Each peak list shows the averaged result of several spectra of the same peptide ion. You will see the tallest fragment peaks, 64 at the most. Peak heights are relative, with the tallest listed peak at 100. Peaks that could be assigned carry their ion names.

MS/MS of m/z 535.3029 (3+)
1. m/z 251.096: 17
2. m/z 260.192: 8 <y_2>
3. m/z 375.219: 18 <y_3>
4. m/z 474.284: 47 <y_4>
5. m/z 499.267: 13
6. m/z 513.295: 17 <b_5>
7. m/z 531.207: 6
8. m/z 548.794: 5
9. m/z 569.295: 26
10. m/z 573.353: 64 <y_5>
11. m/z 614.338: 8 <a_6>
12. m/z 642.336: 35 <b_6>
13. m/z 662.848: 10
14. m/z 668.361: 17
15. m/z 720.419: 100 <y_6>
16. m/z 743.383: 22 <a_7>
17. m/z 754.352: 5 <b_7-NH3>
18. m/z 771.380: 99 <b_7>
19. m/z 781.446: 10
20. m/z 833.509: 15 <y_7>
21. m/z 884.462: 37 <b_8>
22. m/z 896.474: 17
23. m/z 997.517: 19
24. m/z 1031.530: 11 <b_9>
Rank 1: KIGVDEEIFVVDLK
Confidence: 99%
Other candidates: none in contention
Modified residues: none

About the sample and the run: Organism(s): Zea mays. These are CID spectra.